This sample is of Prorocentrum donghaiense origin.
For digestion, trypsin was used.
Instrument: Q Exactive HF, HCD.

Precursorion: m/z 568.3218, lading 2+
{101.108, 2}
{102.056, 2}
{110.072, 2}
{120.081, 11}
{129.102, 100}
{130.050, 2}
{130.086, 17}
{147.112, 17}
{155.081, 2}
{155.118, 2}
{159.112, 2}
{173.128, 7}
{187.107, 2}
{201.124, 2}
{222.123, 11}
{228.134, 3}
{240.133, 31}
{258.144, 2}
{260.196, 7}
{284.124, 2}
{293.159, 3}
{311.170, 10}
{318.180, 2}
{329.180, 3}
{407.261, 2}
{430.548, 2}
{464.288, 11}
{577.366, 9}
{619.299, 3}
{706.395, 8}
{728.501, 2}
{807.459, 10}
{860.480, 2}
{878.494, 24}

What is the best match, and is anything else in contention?
EKATEIGFIK
Reliability: high

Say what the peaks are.
101.11 is imm. K, 102.06 is a1, 120.08 is imm. F, 129.10 is y1-H2O, 130.09 is y1-NH3, 147.11 is y1, 240.13 is b2-H2O, 258.14 is b2, 260.20 is y2, 311.17 is b3-H2O, 318.18 is int. IGF, 329.18 is b3, 407.26 is y3, 464.29 is y4, 577.37 is y5, 807.46 is y7, 860.48 is y8-H2O, 878.49 is y8

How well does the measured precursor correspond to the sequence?
The calculated m/z comes out at 568.3215, for an error of +0.5 ppm.

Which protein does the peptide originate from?
Ubiquitin-like domain-containing protein (PCOR1329_LOCUS57875, A0ABN9VGQ4, Prorocentrum cordatum), residues 159 to 168.